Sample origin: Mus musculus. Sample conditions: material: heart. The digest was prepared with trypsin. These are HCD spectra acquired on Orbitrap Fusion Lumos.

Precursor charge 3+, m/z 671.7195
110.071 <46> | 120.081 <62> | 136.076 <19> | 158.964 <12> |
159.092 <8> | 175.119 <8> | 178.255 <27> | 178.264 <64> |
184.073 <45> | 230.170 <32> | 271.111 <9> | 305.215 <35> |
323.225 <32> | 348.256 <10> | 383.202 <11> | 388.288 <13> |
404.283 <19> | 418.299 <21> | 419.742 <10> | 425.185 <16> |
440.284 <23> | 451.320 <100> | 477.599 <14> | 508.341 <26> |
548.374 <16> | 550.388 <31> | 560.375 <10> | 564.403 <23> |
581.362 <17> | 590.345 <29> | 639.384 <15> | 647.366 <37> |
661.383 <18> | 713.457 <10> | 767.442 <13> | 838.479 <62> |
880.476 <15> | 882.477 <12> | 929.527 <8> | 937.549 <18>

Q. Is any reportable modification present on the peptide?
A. Yes, the following: a TMTpro tag on the N-terminus and a TMTpro tag on K11.

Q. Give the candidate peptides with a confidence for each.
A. [TMTpro]-LYWAVFSEYVK[TMTpro] 0.99

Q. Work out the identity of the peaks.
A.
120.081  immonium F
136.076  immonium Y
159.092  immonium W
305.215  intact tag
418.299  b1
451.320  y1
550.388  y2
581.362  b2
713.457  y3
767.442  b3
838.479  b4
929.527  y5
937.549  b5

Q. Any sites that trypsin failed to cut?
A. Count: 0.

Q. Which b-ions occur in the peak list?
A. b1, b2, b3, b4 and b5.